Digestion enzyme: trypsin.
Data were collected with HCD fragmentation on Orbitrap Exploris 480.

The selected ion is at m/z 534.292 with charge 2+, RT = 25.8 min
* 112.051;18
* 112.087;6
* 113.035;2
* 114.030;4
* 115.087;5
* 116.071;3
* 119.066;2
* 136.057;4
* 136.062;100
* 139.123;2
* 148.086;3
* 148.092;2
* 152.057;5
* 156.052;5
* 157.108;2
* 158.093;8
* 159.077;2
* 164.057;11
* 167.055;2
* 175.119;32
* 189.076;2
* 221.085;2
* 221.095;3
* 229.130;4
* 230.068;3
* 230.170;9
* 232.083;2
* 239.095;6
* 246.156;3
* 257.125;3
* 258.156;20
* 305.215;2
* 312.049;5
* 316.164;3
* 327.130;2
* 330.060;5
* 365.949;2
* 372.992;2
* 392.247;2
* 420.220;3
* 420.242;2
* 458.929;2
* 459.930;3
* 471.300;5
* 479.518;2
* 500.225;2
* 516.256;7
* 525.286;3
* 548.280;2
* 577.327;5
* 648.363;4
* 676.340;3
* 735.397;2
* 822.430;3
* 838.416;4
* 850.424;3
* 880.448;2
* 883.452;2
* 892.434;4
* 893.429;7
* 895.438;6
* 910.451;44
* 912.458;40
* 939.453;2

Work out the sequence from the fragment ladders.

Precursor (2+) at m/z 534.292: neutral mass 1066.569 Da.

The y series is read from the C-terminus and starts from water plus a proton (19.018):
y1 175.119: +156.101 = R
y2 246.156: +71.037 = A
y4 420.220: +174.064 = tentatively S + S
y 548.280: +128.060 = maybe Q, or A + G; order not shown
y 676.340: +128.060 = Q
Spacing between the final y ion and MH+: 391.24 = S with the terminal +304.21

b fragments, read from the N-terminus, starting with one proton (1.007):
b1 392.247: +391.240 = S with the terminal +304.21
b3 577.327: +185.080 = maybe A + N, or G + Q; order not shown
b4 648.363: +71.036 = A
b5 735.397: +87.034 = S
b6 822.430: +87.033 = S
Subtracting water and the last b ion from MH+: 227.14 = maybe A + R, or L/I + N, or Q + V; order not shown

From b 577.327, y 548.280 and the neutral mass: 57.02 = G

The peptide comes out as (+304.21)-SQGASSAR, calculated mass 1066.569 Da.

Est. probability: 99%
Assignments: 175.12 -> y1, 158.09 -> y1-NH3, 112.09 -> imm. R-NH3, 577.33 -> b3, 229.13 -> y2-NH3, 648.36 -> b4, 822.43 -> b6, 676.34 -> y7, 246.16 -> y2, 420.22 -> y4, 316.16 -> y3-NH3, 525.29 -> precursor-H2O(2+), 735.40 -> b5, 548.28 -> y6, 157.11 -> y1-H2O, 305.22 -> intact tag, 392.25 -> b1